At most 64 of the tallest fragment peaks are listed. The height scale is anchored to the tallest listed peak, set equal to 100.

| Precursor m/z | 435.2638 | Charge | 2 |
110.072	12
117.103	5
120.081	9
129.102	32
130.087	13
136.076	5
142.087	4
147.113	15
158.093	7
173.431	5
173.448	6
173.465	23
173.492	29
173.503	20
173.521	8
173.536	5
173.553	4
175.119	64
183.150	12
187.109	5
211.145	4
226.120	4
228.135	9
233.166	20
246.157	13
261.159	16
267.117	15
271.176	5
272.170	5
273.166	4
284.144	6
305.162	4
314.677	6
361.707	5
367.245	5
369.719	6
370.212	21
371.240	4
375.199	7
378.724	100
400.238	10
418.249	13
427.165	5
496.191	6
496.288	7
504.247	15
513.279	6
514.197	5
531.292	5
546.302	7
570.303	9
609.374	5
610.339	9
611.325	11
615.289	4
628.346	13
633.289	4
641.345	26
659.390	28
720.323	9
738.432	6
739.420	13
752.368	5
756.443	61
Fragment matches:
147.113: y1
261.159: y2
546.302: y4
659.390: y5
756.443: y6
378.724: y6(2+)
211.145: b2
609.374: b5
129.102: y1-H2O
130.087: y1-NH3
738.432: y6-H2O
739.420: y6-NH3
369.719: y6-H2O(2+)
370.212: y6-NH3(2+)
183.150: a2
367.245: internal PLR
496.288: internal PLRE
513.279: internal LREN
610.339: internal PLREN
Match: LPLRENK 95%
Monoisotopic mass: 868.5131 Da
Intensity explained: 44%
Bond coverage: 5 of 6
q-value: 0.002
From protein: TRIO and F-actin-binding protein (TRIOBP, Q9H2D6)
Location: 2036-2042
Species: Homo sapiens
Residues whose order the peaks leave open: R4-E5

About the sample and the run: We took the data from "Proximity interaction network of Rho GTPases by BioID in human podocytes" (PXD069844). The sample under study is from Homo sapiens. Digested with trypsin. The mass spectrometer was Orbitrap Fusion.